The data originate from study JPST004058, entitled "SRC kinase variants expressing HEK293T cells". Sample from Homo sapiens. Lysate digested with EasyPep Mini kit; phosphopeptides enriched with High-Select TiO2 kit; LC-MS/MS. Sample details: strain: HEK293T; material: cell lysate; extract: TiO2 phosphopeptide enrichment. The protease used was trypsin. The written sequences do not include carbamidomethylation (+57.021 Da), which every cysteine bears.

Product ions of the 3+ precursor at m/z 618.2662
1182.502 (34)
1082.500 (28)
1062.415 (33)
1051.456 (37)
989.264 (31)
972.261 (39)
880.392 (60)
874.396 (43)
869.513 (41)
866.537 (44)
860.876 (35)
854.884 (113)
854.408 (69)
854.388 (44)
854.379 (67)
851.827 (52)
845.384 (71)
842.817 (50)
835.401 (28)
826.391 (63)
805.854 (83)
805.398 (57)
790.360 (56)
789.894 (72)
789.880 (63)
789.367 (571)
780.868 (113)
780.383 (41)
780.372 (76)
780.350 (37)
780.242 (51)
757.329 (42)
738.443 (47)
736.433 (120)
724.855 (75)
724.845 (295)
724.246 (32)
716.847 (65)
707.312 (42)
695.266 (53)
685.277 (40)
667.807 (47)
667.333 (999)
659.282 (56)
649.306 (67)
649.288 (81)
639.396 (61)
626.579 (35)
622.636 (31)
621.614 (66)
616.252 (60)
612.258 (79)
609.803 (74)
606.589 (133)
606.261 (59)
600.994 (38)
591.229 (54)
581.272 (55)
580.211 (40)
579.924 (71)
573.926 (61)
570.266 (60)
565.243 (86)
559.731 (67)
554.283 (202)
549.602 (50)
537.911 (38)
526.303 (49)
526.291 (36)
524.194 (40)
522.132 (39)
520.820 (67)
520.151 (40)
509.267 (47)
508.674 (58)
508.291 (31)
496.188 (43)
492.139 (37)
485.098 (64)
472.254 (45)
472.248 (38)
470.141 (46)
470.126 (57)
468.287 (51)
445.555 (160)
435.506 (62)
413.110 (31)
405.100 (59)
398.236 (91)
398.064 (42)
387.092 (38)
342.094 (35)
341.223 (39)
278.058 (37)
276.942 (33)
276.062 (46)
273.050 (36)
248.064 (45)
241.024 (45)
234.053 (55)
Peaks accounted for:
341.223 y3
398.236 y4
526.303 y5
736.433 y7
554.283 y9(2+)
667.333 y11(2+)
724.845 y12(2+)
789.367 y13(2+)
579.924 y14(3+)
276.062 b2
405.100 b3
989.264 b7
509.267 y5-17
609.803 y10-18(2+)
780.372 y13-18(2+)
780.868 y13-17(2+)
860.876 y14-17(2+)
387.092 b3-18
612.258 precursor-18(3+)
Assignment: DCEDPEY[Phospho]KPLQGPPK
Confidence: almost certain, 99%
Modified residues: phosphorylation on Y7
Formula: C77H118N19O30PS
Theoretical neutral mass: 1851.7750 Da
Precursor mass error: +0.9 ppm
Share of listed intensity explained: 41%
Backbone bonds with an ion: 10 of 14
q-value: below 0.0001
Source protein: Chromodomain-helicase-DNA-binding protein 8 (CHD8, Q9HCK8)
Residues: 1690-1704
Taxon: Homo sapiens
Observed mass: 1851.777 Da
Residues whose order the peaks leave open: P5-E6, P9-L10, P13-K15